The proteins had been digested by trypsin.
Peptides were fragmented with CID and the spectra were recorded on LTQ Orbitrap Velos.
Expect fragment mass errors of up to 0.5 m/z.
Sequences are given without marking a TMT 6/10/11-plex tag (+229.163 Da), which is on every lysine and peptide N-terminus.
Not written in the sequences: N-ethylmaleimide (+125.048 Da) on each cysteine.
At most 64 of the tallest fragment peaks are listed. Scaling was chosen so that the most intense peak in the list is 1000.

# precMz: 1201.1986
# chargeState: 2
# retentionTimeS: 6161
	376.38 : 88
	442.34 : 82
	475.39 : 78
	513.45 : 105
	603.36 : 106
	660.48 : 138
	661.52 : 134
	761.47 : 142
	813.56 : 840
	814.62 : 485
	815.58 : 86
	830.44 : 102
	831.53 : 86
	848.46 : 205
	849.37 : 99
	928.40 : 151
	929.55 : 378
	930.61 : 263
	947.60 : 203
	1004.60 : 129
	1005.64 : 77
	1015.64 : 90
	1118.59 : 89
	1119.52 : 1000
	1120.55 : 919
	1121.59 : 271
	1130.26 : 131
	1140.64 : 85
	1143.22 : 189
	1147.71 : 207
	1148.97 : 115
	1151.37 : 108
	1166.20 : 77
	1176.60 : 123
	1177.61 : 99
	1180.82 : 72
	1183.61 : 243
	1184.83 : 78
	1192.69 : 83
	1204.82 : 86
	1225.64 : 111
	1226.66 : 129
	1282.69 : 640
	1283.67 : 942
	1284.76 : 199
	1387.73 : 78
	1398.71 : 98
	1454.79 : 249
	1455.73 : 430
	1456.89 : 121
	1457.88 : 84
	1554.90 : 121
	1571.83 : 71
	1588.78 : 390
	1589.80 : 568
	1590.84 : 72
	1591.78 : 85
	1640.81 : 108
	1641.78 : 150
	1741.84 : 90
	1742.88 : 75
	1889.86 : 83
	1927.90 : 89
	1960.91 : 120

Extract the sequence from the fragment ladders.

Since the precursor at m/z 1201.1986 has charge 2+, its neutral mass is 2400.383 Da.

y ladder, read from the C-terminal end, beginning with water plus a proton (19.018):
y1 376.38: +357.36 = K(+229.16)
y2 475.39: +99.01 = V
y3 603.36: +127.97 = Q
y5 813.56: +210.20 = a gap that may be L/I + P (this step gives no order)
y6 928.40: +114.84 = D
y7 1015.64: +87.24 = S
y9 1225.64: +210.00 = a gap that may be L/I + P (this step gives no order)
y10 1282.69: +57.05 = G
y12 1454.79: +172.10 = a gap that may be A + T, or D + G (this step gives no order)
y ion 1640.81: +186.02 = a gap that may be W, or A + D, or E + G, or S + V (this step gives no order)
y ion 1741.84: +101.03 = T
End of the y ladder to MH+: 659.55 = a stretch of undetermined residues

Start at 1.007 (a proton) and follow the b series from the N-terminus:
b2 442.34: +441.33 = a gap that may be D + P, or L/I + V, after taking off the terminal +229.16 (this step gives no order)
b3 513.45: +71.11 = A
b4 660.48: +147.03 = F
b5 761.47: +100.99 = T
b6 848.46: +86.99 = S
b7 947.60: +99.14 = V
b8 1004.60: +57.00 = G
b9 1119.52: +114.92 = D
b10 1176.60: +57.08 = G
b ion 1588.78: +412.18 = a stretch of undetermined residues

These steps get as far as <gap 441.33>AFTSVGDG<gap 210.00>SD<gap 210.20>QVK, leaving the gaps open.

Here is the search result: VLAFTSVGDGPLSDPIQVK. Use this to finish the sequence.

(tmt)-VL accounts for the 441.33 gap (calc. 441.315).
PL accounts for the 210.00 gap (calc. 210.137).
PI accounts for the 210.20 gap (calc. 210.137).
Whole peptide: calculated 2400.367 Da, measured 2400.383.

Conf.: 99%
Explained peaks: 376.38 y1, 475.39 y2, 603.36 y3, 813.56 y5, 928.40 y6, 1015.64 y7, 1225.64 y9, 1282.69 y10, 1454.79 y12, 1640.81 y14, 1741.84 y15, 442.34 b2, 513.45 b3, 660.48 b4, 761.47 b5, 848.46 b6, 947.60 b7, 1004.60 b8, 1119.52 b9, 1176.60 b10, 1588.78 b14, 830.44 b6-H2O, 929.55 b7-H2O, 1455.73 b13-H2O, 1571.83 b14-NH3, 814.62 y5 isotope, 849.37 b6 isotope, 930.61 b7-H2O isotope, 1005.64 b8 isotope, 1177.61 b10 isotope, 1456.89 b13-H2O isotope, 1742.88 y15 isotope